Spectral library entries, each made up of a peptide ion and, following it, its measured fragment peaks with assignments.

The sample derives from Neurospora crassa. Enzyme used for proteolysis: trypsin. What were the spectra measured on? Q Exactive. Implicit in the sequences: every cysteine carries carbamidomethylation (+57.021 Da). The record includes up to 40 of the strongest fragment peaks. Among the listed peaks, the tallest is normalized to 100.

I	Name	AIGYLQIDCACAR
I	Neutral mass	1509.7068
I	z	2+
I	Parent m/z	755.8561
136.076=100 [Y immonium]
157.134=93 [a2]
993.422=90 [y8]
637.253=89 [y5]
242.150=86 [b3]
865.351=82
752.280=77 [y6]
129.102=64
185.128=60 [b2]
147.113=59
1106.508=58 [y9]
175.119=57 [y1]
110.072=47
193.097=43 [GY-28 internal]
377.219=40 [a4]
334.175=40 [IGY internal]
233.095=35
936.514=35
130.086=33
405.213=33 [b4]
976.397=31 [y8-17]
646.368=30
221.092=26 [GY internal]
120.081=25
605.326=25
1326.598=24 [y11]
793.437=23
547.333=22
183.149=21
410.278=21
906.517=21
575.332=18
534.291=18
297.191=18
1073.580=18
157.097=18
246.181=18
369.177=17
209.104=17
101.071=17 [Q immonium]
Est. probability: 0.99

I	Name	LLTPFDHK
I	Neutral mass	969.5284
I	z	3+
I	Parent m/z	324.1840
120.081=100 [F immonium]
170.060=98
110.072=97 [H immonium]
284.171=89 [y2]
199.180=67 [a2]
159.092=66
129.102=63 [y1-18]
643.318=54 [y5]
147.113=52 [y1]
187.144=51 [LT-28 internal]
266.161=50 [y2-18]
293.145=47
253.093=47 [DH internal]
546.267=47 [y4]
142.123=44
130.086=43 [y1-17]
132.081=43
156.077=41
360.155=37 [PFD internal]
322.162=36 [y5^2]
313.158=35 [y5-18^2]
444.224=31
399.198=30 [y3]
175.119=29
288.203=27
528.255=26 [y4-18]
152.107=24
400.159=24 [FDH internal]
130.065=23
217.133=23
515.225=22
215.139=22 [LT internal]
497.213=22 [PFDH internal]
171.113=22
225.098=20 [DH-28 internal]
469.218=17
428.156=16
625.307=16 [y5-18]
443.239=16
227.175=15 [b2]
Est. probability: 0.99

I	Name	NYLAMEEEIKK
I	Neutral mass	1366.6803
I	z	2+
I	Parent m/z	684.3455
250.118=100 [a2]
129.102=54 [y1-18]
136.076=52 [Y immonium]
391.197=34 [b3]
278.113=33 [b2]
120.081=32
977.497=29 [y8]
218.150=24
233.092=19
110.071=19
147.113=18 [y1]
338.208=17
175.119=16
547.297=16
226.119=15
275.207=14 [y2]
243.133=14 [EI internal]
155.081=13
729.391=13
1090.582=13 [y9]
906.460=12 [y7]
102.055=12 [E immonium]
244.165=11
259.092=10 [EE internal]
590.212=10
261.090=10 [b2-17]
765.403=10
467.252=9
951.467=9
284.123=9
146.060=9
775.419=8 [y6]
703.293=8
130.086=8 [y1-17]
519.176=8 [MEEE internal]
388.292=8 [y3]
517.324=8
618.333=7
373.188=7 [b3-18]
242.185=7 [IK internal]
Est. probability: 0.99

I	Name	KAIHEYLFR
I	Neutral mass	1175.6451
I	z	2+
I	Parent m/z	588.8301
175.119=100 [y1]
129.102=64
864.435=62 [y6]
727.377=60 [y5]
110.072=54 [H immonium]
432.721=44 [y6^2]
598.334=40 [y4]
104.053=27
172.072=26
977.524=20 [y7]
1048.559=19 [y8]
571.283=19
158.092=18 [y1-17]
147.113=17
285.157=16
251.150=16 [IH internal]
120.081=15 [F immonium]
267.109=14 [HE internal]
287.134=14
200.139=13 [b2]
295.212=12 [b3-18]
130.086=12
269.124=12
322.186=12 [y2]
400.220=11
149.074=10
223.155=10 [IH-28 internal]
243.133=10
240.134=10
102.055=10 [E immonium]
313.223=9 [b3]
543.252=9 [IHEY internal]
305.160=9 [y2-17]
136.076=8 [Y immonium]
260.196=8
112.087=8 [R-17 immonium]
197.165=8
182.128=8 [b2-18]
183.113=8 [b2-17]
166.061=7
Est. probability: 0.99